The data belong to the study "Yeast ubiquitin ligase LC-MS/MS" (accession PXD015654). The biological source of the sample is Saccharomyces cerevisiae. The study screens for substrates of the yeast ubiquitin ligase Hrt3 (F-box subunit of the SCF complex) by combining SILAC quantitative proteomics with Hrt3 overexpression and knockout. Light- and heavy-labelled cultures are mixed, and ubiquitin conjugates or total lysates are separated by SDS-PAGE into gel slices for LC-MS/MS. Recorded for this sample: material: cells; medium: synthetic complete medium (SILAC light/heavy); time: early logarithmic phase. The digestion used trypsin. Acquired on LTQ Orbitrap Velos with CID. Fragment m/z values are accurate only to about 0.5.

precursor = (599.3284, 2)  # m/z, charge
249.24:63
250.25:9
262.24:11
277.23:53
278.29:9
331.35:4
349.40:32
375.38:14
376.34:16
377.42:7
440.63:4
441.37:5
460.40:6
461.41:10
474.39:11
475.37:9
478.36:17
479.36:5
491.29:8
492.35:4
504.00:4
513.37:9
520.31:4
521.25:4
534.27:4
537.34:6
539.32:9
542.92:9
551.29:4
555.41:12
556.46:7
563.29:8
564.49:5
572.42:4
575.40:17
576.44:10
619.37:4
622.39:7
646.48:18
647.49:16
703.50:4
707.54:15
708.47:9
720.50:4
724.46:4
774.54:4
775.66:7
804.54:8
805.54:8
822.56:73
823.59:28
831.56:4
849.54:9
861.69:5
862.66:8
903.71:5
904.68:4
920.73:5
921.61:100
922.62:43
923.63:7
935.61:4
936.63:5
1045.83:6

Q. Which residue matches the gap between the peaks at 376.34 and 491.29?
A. The residue matching the gap of 114.95 is aspartate (D), residue mass 115.03.

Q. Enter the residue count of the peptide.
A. Residues: 10.

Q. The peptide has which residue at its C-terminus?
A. The residue is lysine (K).

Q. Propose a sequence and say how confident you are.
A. LYVDQTEPVK(+6)
Probability correct: 0.99
Next best: none

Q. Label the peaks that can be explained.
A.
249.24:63 a2
250.25:9 none
262.24:11 none
277.23:53 b2
278.29:9 none
331.35:4 y3-H2O
349.40:32 y3
375.38:14 none
376.34:16 b3
377.42:7 none
440.63:4 none
441.37:5 none
460.40:6 y4-H2O
461.41:10 y4-NH3 or y8^2
474.39:11 none
475.37:9 none
478.36:17 y4
479.36:5 y4 M+1
491.29:8 b4
492.35:4 none
504.00:4 none
513.37:9 none
520.31:4 none
521.25:4 none
534.27:4 none
537.34:6 none
539.32:9 none
542.92:9 y9^2
551.29:4 none
555.41:12 none
556.46:7 none
563.29:8 none
564.49:5 none
572.42:4 none
575.40:17 none
576.44:10 none
619.37:4 b5
622.39:7 none
646.48:18 none
647.49:16 none
703.50:4 b6-NH3
707.54:15 y6
708.47:9 y6 M+1
720.50:4 b6
724.46:4 none
774.54:4 none
775.66:7 none
804.54:8 y7-H2O
805.54:8 y7-NH3
822.56:73 y7
823.59:28 y7 M+1
831.56:4 b7-H2O
849.54:9 b7
861.69:5 none
862.66:8 none
903.71:5 none
904.68:4 none
920.73:5 none
921.61:100 y8
922.62:43 y8 M+1
923.63:7 none
935.61:4 none
936.63:5 none
1045.83:6 none